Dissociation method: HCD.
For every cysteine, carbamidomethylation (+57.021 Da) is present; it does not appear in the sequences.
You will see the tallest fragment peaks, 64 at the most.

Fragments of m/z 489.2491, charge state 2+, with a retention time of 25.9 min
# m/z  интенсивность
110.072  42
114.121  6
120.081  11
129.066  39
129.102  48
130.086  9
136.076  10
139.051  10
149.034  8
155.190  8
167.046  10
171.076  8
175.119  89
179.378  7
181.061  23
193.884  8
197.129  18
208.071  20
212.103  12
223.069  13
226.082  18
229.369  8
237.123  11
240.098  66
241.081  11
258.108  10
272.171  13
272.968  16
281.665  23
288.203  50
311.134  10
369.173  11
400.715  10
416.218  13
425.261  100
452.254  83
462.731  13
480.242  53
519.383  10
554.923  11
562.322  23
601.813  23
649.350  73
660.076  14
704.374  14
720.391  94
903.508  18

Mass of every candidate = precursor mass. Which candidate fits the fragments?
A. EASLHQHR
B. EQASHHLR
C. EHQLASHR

B, i.e. EQASHHLR. Match counts for b and y ions: 1 for A, 8 for B and 1 for C.

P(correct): 0.99
Peaks accounted for: 425.261 y3 | 720.391 y6 | 175.119 y1 | 649.350 y5 | 240.098 b2-H2O | 480.242 precursor-H2O++ | 288.203 y2 | 110.072 immonium H | 281.665 y4++ | 562.322 y4 | 416.218 y7-NH3++ | 241.081 b2-NH3 | 258.108 b2 | 311.134 b3-H2O